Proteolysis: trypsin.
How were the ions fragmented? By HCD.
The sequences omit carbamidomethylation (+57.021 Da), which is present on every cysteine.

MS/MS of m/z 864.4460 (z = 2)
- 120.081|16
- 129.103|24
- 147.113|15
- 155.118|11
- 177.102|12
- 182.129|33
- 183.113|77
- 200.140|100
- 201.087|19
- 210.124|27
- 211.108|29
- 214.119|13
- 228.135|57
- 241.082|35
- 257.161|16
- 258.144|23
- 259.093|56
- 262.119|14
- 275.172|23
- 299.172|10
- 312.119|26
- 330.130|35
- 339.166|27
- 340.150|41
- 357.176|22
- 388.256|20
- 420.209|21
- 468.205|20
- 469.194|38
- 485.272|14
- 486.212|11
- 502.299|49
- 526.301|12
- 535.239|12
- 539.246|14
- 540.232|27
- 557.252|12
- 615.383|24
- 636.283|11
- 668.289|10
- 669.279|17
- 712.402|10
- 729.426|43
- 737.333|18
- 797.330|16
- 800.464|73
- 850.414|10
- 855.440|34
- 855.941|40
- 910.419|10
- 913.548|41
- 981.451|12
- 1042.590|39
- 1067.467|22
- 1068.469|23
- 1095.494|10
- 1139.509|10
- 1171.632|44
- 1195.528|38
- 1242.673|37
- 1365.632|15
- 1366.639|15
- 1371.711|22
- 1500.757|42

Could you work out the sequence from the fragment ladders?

The precursor is at m/z 864.4460, its charge is 2+, and its neutral mass is 1726.877 Da.

y ions: C-terminus first, starting mass water plus a proton (19.018):
y1 147.113: +128.095 = K
y2 275.172: +128.059 = Q
y3 388.256: +113.084 = L/I
y4 502.299: +114.043 = N
y5 615.383: +113.084 = L/I
y6 729.426: +114.043 = N
y7 800.464: +71.038 = A
y8 913.548: +113.084 = L/I
y9 1042.590: +129.042 = E
y10 1171.632: +129.042 = E
y11 1242.673: +71.041 = A
y12 1371.711: +129.038 = E
y13 1500.757: +129.046 = E
Spacing between the final y ion and MH+: 227.13 = possibly A + R, or L/I + N, or Q + V (order not shown)

b ladder from the N-terminus, baseline proton = 1.007:
b2 228.135: +227.128 = possibly A + R, or L/I + N, or Q + V (order not shown)
b3 357.176: +129.041 = E
b5 557.252: +200.076 = possibly A + E (order not shown)

Sequence with mass gaps: [227.128 Da]EEAEELANLNLQK. Leu and Ile weigh the same, so both are written L.

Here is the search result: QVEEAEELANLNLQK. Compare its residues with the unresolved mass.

The gap of 227.128 is QV, calculated 227.127.
Calculated mass 1726.874 Da; observed 1726.877 Da.

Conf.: very strong, 99%
Peaks accounted for: 147.113 y1; 275.172 y2; 388.256 y3; 502.299 y4; 615.383 y5; 729.426 y6; 800.464 y7; 913.548 y8; 1042.590 y9; 1171.632 y10; 1242.673 y11; 1371.711 y12; 1500.757 y13; 228.135 b2; 357.176 b3; 557.252 b5; 129.103 y1-H2O; 257.161 y2-H2O; 258.144 y2-NH3; 485.272 y4-NH3; 712.402 y6-NH3; 210.124 b2-H2O; 211.108 b2-NH3; 339.166 b3-H2O; 340.150 b3-NH3; 468.205 b4-H2O; 469.194 b4-NH3; 539.246 b5-H2O; 540.232 b5-NH3; 668.289 b6-H2O; 669.279 b6-NH3; 797.330 b7-H2O; 910.419 b8-H2O; 981.451 b9-H2O; 1095.494 b10-H2O; 200.140 a2; 855.440 prec-H2O++; 201.087 int EA; 241.082 int EE-H2O; 259.093 int EE; 299.172 int LAN; 312.119 int EEA-H2O; 330.130 int EEA; 855.941 prec-H2O++ isotope
Likely co-fragmented peptide: GVGFGLGAGCLTTDSGEK/2 at m/z 863.41, with 214.119 b3; 420.209 y4; 535.239 y5; 636.283 y6; 737.333 y7; 850.414 y8; 1067.467 y10; 1195.528 y12; 1365.632 y14